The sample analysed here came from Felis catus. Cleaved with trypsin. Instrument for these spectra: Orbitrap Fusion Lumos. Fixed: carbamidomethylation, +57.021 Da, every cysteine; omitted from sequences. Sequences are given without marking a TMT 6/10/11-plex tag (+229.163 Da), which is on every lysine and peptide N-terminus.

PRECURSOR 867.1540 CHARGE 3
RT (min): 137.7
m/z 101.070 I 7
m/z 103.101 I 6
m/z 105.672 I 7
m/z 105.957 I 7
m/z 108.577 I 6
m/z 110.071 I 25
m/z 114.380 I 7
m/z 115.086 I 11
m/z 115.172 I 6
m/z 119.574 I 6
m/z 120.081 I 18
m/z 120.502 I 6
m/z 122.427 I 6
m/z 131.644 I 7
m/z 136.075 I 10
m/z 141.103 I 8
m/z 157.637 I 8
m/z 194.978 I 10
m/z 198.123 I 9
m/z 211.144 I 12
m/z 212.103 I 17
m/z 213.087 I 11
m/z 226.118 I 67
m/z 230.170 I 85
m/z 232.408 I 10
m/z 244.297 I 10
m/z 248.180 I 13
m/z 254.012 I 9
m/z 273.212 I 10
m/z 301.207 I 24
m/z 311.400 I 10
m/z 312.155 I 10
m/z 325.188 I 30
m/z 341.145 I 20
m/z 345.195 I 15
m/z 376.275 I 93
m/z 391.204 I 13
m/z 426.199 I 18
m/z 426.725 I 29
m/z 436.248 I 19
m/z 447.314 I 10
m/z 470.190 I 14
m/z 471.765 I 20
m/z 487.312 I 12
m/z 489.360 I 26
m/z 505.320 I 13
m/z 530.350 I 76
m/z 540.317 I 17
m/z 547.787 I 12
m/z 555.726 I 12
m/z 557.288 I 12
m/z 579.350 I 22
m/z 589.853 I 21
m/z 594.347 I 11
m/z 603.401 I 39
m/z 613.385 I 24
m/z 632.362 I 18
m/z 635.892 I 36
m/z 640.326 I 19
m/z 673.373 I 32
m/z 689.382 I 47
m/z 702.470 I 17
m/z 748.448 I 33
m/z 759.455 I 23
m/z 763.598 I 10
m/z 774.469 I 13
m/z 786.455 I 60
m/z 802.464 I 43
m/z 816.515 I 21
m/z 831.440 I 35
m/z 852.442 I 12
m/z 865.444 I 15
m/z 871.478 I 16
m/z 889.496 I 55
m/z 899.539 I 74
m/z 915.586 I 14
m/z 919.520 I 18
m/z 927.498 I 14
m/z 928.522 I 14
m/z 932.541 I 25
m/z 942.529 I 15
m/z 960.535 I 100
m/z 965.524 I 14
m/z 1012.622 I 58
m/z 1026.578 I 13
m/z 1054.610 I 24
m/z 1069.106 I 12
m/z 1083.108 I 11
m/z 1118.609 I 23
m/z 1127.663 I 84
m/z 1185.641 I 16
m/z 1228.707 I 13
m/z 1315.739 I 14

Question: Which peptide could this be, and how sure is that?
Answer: APSFGISAPQVSTPDVNVNLK
Probability correct: 0.99

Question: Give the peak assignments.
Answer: [(101.07, "immonium Q"), (120.08, "immonium F"), (230.17, "intact tag"), (273.21, "a1"), (301.21, "b1"), (312.16, "internal PDV"), (325.19, "internal PQV"), (376.28, "y1"), (426.20, "internal PDVN"), (489.36, "y2"), (603.40, "y3"), (632.36, "b4"), (689.38, "b5"), (702.47, "y4"), (774.47, "a6"), (802.46, "b6"), (816.52, "y5"), (871.48, "b7-H2O"), (889.50, "b7"), (915.59, "y6"), (932.54, "a8"), (942.53, "b8-H2O"), (960.54, "b8"), (1127.66, "y8"), (1185.64, "b10"), (1228.71, "y9"), (1315.74, "y10")]

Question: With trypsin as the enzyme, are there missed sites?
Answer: Zero missed sites.

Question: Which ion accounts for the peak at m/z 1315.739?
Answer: The m/z 1315.739 peak is y10, meaning the last 10 residues (STPDVNVNLK), charge 1+.

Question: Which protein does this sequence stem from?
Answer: AHNAK nucleoprotein (AHNAK, A0ABI8ARF9), residues 5094 to 5114.